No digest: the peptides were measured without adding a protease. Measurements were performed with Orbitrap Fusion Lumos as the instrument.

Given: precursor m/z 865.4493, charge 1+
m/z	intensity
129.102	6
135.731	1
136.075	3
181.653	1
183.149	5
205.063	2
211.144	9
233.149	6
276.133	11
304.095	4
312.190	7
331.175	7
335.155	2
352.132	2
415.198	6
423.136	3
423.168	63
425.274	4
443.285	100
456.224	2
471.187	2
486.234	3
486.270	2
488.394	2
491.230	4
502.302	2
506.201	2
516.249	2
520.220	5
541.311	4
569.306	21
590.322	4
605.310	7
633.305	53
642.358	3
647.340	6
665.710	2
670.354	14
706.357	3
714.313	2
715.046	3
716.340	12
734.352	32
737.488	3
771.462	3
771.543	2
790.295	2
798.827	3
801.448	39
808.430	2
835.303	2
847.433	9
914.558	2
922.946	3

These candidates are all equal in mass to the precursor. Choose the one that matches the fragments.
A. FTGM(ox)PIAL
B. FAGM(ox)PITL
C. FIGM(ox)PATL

The answer is B.

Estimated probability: 99%
Marked peaks:
y4 443.285
b4 423.168
b6 633.305
prec-64 801.448
b7 734.352
b6-64 569.306
b7-64 670.354
b7-18 716.340
b3 276.133
prec-18 847.433
internal PI 211.144
internal PIT 312.190
a6 605.310
y6 647.340
internal GM(ox)PI 415.198
y2 233.149
internal PI-28 183.149
b5 520.220
y4-18 425.274
y5 590.322
a7 706.357
b5-64 456.224
internal GM(ox) 205.063